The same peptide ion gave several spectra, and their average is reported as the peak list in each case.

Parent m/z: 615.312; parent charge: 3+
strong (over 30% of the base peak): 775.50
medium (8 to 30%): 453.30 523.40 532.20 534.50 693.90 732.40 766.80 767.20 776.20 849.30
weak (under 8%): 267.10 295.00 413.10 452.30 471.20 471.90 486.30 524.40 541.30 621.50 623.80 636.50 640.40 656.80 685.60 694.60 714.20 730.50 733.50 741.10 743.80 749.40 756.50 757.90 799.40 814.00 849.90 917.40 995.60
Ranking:
  FFYDLLKNAEANAEAK	0.99
PTMs: none | Elemental formula: C85H126N20O26 | Theoretical neutral mass: 1842.9152 Da | Backbone bonds with an ion: 10 of 15 | Order taken from the database: N8-A9, N12-A13, A15-K16
Peak labels:
  532.20 y5
  732.40 y7
  917.40 y9
  523.40 y10 2+
  636.50 y12 2+
  693.90 y13 2+
  775.50 y14 2+
  295.00 b2
  799.40 b6
  621.50 b10 2+
  656.80 b11 2+
  749.40 b13 2+
  814.00 b14 2+
  267.10 a2
  766.80 y14-NH3 2+ or y14-H2O 2+
  849.30 b15 2+ or y15 2+
  733.50 y7 13C

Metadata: organism=Schizosaccharomyces pombe. Fragmentation was carried out by CID. Fragment masses are of low resolution, good to about 0.5 m/z.